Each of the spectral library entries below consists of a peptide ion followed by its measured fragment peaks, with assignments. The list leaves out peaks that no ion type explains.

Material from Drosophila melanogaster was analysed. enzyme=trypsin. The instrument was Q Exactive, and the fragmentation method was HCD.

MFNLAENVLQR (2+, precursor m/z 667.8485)
104.053[38%] <immonium M>
120.081[52%] <immonium F>
175.119[32%] <y1>
200.139[23%] <NL-CO internal>
228.134[12%] <NL internal>
251.121[93%] <a2>
262.118[27%] <FN internal>
279.116[40%] <b2>
286.150[8%] <y2-NH3>
299.170[7%] <NLA internal>
303.177[14%] <y2>
375.201[7%] <FNL internal>
393.158[51%] <b3>
399.234[5%] <y3-NH3>
414.196[5%] <AENV internal>
416.260[16%] <y3>
515.329[9%] <y4>
629.372[34%] <y5>
740.402[5%] <y6-H2O>
758.414[54%] <y6>
829.451[100%] <y7>
942.535[33%] <y8>
1039.552[9%] <y9-NH3>
1056.577[48%] <y9>
1203.649[6%] <y10>
Confidence in the match: 99%

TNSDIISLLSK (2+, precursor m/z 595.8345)
129.102[37%] <y1-H2O>
130.086[19%] <y1-NH3>
147.112[42%] <y1>
188.102[20%] <a2>
199.071[34%] <b2-NH3>
201.123[32%] <IS internal>
216.098[100%] <b2>
234.145[69%] <y2>
296.196[38%] <IIS-H2O internal>
314.207[48%] <IIS internal>
316.149[22%] <SDI internal>
347.228[55%] <y3>
401.129[53%] <b4-NH3>
418.156[17%] <b4>
460.310[20%] <y4>
547.344[74%] <y5>
660.428[87%] <y6>
773.512[33%] <y7>
888.538[27%] <y8>
975.572[49%] <y9>
Confidence in the match: 99%

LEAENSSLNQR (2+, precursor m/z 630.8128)
102.056[19%] <immonium E>
173.092[18%] <EA-CO internal>
175.119[21%] <y1>
183.077[7%] <EA-H2O internal>
201.088[25%] <EA internal>
215.140[100%] <a2>
243.135[91%] <b2>
286.152[6%] <y2-NH3>
303.178[9%] <y2>
314.172[24%] <b3>
315.130[6%] <AEN internal>
400.195[10%] <y3-NH3>
417.221[27%] <y3>
530.306[18%] <y4>
617.338[45%] <y5>
704.371[49%] <y6>
801.390[14%] <y7-NH3>
818.413[75%] <y7>
929.443[6%] <y8-H2O>
930.436[8%] <y8-NH3>
947.457[42%] <y8>
1001.474[11%] <y9-NH3>
1018.494[95%] <y9>
1129.518[5%] <y10-H2O>
1147.537[12%] <y10>
Confidence in the match: 99%

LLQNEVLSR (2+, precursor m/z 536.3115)
101.071[43%] <immonium Q>
102.055[24%] <immonium E>
173.128[27%] <LS-CO internal>
175.119[48%] <y1>
199.180[100%] <a2>
201.123[24%] <LS internal>
227.175[36%] <b2>
229.117[18%] <EV internal>
242.149[18%] <LQ internal>
262.150[22%] <y2>
375.234[36%] <y3>
414.222[36%] <y7-H2O 2+>
474.302[30%] <y4>
603.346[23%] <y5>
717.388[75%] <y6>
827.438[16%] <y7-H2O>
828.422[40%] <y7-NH3>
845.445[74%] <y7>
958.525[13%] <y8>
Confidence in the match: 99%